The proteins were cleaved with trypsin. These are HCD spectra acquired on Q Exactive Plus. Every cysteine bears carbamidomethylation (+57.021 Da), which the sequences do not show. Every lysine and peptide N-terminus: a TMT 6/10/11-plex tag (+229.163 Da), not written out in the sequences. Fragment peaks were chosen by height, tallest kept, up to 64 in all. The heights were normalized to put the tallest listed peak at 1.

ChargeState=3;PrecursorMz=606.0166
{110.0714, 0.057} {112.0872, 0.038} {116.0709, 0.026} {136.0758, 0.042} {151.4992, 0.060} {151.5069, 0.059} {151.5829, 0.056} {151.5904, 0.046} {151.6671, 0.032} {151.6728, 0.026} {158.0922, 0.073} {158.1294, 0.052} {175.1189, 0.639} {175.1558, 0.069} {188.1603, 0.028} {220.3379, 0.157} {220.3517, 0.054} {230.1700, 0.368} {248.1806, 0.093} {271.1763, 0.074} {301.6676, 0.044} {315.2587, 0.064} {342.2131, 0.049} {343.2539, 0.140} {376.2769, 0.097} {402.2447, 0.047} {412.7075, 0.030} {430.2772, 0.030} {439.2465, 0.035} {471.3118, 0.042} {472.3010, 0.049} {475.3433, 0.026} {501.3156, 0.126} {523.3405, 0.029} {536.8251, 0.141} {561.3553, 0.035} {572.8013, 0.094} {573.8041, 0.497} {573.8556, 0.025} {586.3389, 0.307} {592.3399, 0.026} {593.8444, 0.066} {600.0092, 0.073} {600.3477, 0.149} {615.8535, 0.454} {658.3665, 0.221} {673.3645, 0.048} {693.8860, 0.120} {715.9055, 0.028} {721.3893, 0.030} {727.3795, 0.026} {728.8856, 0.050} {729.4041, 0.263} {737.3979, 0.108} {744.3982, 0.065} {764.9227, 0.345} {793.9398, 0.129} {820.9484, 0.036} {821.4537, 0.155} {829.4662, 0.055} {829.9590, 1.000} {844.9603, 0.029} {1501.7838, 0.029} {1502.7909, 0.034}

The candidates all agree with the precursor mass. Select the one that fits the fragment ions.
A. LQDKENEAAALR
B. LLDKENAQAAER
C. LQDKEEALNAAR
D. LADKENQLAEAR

A
Ion matches (b and y): 17 for A, 4 for B, 11 for C and 4 for D.

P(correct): 99%
Assigned peaks: 175.12 y1 | 430.28 y4 | 501.32 y5 | 744.40 y7 | 615.85 y9++ | 673.36 y10++ | 737.40 y11++ | 343.25 b1 | 471.31 b2 | 586.34 b3 | 472.30 b4++ | 536.83 b5++ | 593.84 b6++ | 658.37 b7++ | 693.89 b8++ | 729.40 b9++ | 764.92 b10++ | 158.09 y1-NH3 | 271.18 y2-NH3 | 342.21 y3-NH3 | 727.38 y7-NH3 | 728.89 y11-NH3++ | 315.26 a1 | 600.01 p-H2O+++ | 112.09 Imm-R-NH3 | 230.17 tag ion | 600.35 p-H2O+++ 13C